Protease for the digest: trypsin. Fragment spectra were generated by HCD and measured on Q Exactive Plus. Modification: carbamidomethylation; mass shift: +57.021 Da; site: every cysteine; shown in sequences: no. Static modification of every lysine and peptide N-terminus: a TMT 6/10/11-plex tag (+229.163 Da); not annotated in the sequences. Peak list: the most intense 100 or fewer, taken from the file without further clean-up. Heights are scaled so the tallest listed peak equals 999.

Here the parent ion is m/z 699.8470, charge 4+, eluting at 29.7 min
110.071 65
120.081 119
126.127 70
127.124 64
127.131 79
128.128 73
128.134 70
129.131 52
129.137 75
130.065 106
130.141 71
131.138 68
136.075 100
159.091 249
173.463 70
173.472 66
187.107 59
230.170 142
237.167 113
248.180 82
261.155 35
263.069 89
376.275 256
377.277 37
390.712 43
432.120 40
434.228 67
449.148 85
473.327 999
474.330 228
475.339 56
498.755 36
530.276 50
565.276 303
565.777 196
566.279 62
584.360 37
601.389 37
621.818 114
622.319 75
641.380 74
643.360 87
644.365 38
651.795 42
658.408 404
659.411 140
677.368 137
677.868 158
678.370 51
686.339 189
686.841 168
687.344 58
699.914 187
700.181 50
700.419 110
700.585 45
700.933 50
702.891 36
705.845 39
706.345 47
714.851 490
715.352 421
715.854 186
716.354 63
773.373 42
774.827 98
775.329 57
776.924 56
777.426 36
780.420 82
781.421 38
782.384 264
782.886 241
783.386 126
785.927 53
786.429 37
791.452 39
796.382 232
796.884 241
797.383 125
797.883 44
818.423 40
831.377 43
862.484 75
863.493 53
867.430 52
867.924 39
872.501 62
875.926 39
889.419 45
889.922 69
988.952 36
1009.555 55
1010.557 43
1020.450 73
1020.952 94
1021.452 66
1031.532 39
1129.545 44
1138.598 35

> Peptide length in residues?
20 amino acid residues.

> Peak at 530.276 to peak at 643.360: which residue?
Peak-to-peak difference 113.084; matches leucine or isoleucine (L/I), residue mass 113.084.

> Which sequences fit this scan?
DGQLHSFDLEGYWM[Oxidation]DVGQPK [confident]

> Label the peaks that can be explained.
110.071: H immonium
120.081: F immonium
126.127: tag reporter
127.124: tag reporter
127.131: tag reporter
128.128: tag reporter
128.134: tag reporter
129.131: tag reporter
129.137: tag reporter
130.141: tag reporter
131.138: tag reporter
136.075: Y immonium
159.091: W immonium
230.170: intact tag
237.167: y2^2
263.069: int(M[Oxidation]D)
376.275: y1
377.277: y1 iso1
390.712: b5^2
434.228: b6^2
449.148: int(WM[Oxidation]D)
473.327: y2
474.330: y2 iso1
498.755: b7-H2O^2
530.276: b3
565.276: b8^2
565.777: b8^2 iso1
566.279: b8^2 iso2
584.360: y3-NH3
601.389: y3
621.818: b9^2
622.319: b9^2 iso1
641.380: y4-NH3
643.360: b4
644.365: b4 iso1
658.408: y4
659.411: y4 iso1
686.339: b10^2
686.841: b10^2 iso1
687.344: b10^2 iso2
705.845: b11-H2O^2
706.345: b11-H2O^2 iso1
714.851: b11^2
715.352: b11^2 iso1
715.854: b11^2 iso2
716.354: b11^2 iso3
780.420: b5
781.421: b5 iso1
796.382: b12^2
796.884: b12^2 iso1
797.383: b12^2 iso2
797.883: b12^2 iso3
872.501: y6
889.419: b13^2
889.922: b13^2 iso1
1020.450: b15^2
1020.952: b15^2 iso1
1021.452: b15^2 iso2
1129.545: b8

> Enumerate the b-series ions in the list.
b3, b4, b5, b6, b8, b9, b10, b11, b12, b13 and b15.

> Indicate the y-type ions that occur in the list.
y1, y2, y3, y4 and y6.